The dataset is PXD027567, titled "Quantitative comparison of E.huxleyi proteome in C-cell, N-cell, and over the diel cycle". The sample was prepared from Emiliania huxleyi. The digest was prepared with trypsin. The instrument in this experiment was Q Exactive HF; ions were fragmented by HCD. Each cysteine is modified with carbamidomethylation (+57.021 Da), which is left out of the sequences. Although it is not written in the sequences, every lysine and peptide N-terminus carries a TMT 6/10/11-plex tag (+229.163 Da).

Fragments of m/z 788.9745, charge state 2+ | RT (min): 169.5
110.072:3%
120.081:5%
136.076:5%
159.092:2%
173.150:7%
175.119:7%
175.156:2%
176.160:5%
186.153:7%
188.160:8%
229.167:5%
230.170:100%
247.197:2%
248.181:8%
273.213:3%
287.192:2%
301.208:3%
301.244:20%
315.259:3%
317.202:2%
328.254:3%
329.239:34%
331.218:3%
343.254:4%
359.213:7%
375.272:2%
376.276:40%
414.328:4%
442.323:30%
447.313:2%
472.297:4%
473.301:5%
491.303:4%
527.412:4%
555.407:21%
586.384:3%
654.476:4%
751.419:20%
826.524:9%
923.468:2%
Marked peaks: y_1 at 376.28; y_2 at 491.30; y_4 at 751.42; y_6 at 923.47; b_1 at 329.24; b_2 at 442.32; b_3 at 555.41; b_4 at 654.48; b_6 at 826.52; a_1 at 301.24; a_2 at 414.33; a_3 at 527.41; imm(Y) at 136.08; tag ion at 230.17
First choice: VLLVGDPYDK, probability 0.99
Molecular formula: C68[13C]8H123N13[15N]2O20; Precursor error: +4.2 ppm; Neutral mass: 1575.934 Da